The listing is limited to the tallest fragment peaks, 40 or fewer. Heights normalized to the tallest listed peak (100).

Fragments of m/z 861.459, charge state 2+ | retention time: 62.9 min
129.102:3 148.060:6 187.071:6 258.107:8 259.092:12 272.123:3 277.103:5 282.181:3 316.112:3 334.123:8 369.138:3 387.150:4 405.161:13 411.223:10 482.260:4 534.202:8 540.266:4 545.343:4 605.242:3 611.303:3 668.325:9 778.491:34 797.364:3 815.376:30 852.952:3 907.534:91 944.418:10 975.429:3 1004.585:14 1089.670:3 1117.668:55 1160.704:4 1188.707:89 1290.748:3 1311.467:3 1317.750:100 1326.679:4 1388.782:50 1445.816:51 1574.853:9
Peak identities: y1+ +E 148.060 | y2+ +E 277.103 | y3+ +G 334.123 | y4+ +A 405.161 | y5+ +E 534.202 | y6+ +A 605.242 | y8+ +PL 815.376 | y9+ +E 944.418 | y12+ +RLI 1326.679 | b8+ 778.491 | b9+ +E 907.534 | b10+ +P 1004.585 | b11+ +L 1117.668 | b12+ +A 1188.707 | b13+ +E 1317.750 | b14+ +A 1388.782 | b15+ +G 1445.816 | b16+ +E 1574.853 | y2-H2O+ 259.092 | y3-H2O+ 316.112 | y4-H2O+ 387.150 | y8-H2O+ 797.364 | a11+ 1089.670 | int. GE 187.071 | int. EAG 258.107 | int. AEA 272.123 | int. PLA 282.181 | int. EPLA 411.223 | int. PLAEA 482.260
Possible identities:
#1 AGPAVRLIEPLAEAGEE, 99%
Molecular formula: C75H124N20O26; Share of listed intensity explained: 94%; Backbone bonds with an ion: 10 of 16; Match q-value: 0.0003; Measured neutral mass: 1720.903 Da

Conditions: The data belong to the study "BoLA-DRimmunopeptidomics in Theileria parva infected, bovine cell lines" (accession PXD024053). Sample origin: Bos taurus. There was no protease digestion in this experiment.